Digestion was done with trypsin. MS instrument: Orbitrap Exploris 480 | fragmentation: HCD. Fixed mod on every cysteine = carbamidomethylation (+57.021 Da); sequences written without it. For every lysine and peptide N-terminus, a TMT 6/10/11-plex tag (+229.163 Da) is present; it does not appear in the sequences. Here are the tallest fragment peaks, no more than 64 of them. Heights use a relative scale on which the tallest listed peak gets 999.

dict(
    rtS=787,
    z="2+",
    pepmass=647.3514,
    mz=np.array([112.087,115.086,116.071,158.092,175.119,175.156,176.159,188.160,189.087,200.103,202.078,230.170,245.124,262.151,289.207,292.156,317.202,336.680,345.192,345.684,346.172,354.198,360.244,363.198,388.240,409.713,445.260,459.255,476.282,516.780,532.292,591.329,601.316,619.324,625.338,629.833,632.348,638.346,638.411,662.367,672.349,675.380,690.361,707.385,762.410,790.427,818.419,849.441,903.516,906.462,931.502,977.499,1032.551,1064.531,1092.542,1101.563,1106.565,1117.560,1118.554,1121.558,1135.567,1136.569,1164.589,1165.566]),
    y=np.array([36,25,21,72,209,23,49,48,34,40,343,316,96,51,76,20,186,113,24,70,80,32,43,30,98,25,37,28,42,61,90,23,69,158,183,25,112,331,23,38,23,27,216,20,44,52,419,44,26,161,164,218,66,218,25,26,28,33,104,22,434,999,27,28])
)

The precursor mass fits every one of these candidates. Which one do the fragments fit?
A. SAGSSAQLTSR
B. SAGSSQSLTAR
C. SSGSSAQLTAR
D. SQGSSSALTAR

Answer: A

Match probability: 0.99
Marked peaks: 175.119 -> y1 | 262.151 -> y2 | 363.198 -> y3 | 476.282 -> y4 | 675.380 -> y6 | 762.410 -> y7 | 849.441 -> y8 | 906.462 -> y9 | 977.499 -> y10 | 317.202 -> b1 | 388.240 -> b2 | 445.260 -> b3 | 532.292 -> b4 | 619.324 -> b5 | 690.361 -> b6 | 818.419 -> b7 | 931.502 -> b8 | 1032.551 -> b9 | 158.092 -> y1-NH3 | 245.124 -> y2-NH3 | 346.172 -> y3-NH3 | 459.255 -> y4-NH3 | 601.316 -> b5-H2O | 672.349 -> b6-H2O | 1101.563 -> b10-H2O | 289.207 -> a1 | 360.244 -> a2 | 591.329 -> a5 | 662.367 -> a6 | 790.427 -> a7 | 638.346 -> prec-H2O 2+ | 189.087 -> internal TS | 200.103 -> internal AQ | 112.087 -> immonium R-NH3 | 230.170 -> intact tag